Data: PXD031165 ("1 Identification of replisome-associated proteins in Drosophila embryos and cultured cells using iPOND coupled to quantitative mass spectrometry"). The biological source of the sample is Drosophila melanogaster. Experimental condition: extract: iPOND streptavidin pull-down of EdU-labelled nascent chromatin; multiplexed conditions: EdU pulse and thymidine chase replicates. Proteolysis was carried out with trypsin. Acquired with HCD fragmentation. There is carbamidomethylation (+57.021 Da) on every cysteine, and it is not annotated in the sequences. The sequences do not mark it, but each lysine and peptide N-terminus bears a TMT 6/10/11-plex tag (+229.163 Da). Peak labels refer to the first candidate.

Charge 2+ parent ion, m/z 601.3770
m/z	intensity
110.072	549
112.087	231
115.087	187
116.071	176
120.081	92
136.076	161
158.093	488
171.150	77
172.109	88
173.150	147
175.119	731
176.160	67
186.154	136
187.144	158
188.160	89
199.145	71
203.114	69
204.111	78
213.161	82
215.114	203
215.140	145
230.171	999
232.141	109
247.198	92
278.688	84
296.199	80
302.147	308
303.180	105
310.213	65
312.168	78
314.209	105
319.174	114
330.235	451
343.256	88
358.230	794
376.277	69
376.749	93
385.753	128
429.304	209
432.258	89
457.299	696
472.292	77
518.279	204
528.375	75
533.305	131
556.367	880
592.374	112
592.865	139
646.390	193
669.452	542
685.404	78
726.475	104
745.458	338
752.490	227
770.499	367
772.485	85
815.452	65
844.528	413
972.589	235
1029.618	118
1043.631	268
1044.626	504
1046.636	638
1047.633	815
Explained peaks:
112.087 imm. R-NH3
158.093 y(1)-NH3
171.150 int(VV-CO)
175.119 y(1)
187.144 int(IT-CO)
199.145 int(VV)
213.161 int(VI)
215.114 y(2)-NH3
215.140 int(IT)
230.171 cleaved tag
232.141 y(2)
296.199 int(VIT-H2O)
302.147 y(3)-NH3
314.209 int(VIT)
319.174 y(3)
330.235 a(1)
358.230 b(1)
429.304 a(2)
432.258 y(4)
457.299 b(2)
528.375 a(3)
533.305 y(5)
556.367 b(3)
592.374 precursor-H2O++
592.865 precursor-NH3++
646.390 y(6)
669.452 b(4)
745.458 y(7)
752.490 b(5)-H2O
770.499 b(5)
844.528 y(8)
First choice: QVVITLSGR
P(correct): 99%
PTMs: only the fixed ones
Formula: C50[13C]4H97N14[15N]O15
Precursor error: +0.1 ppm
Bond coverage: 8 of 8
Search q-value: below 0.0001
Protein match: Splicing factor 3B subunit 3 (Sf3b3, Q9W0M7)
Position in protein: 553-561
Taxon: Drosophila melanogaster
Order not shown by the fragments: none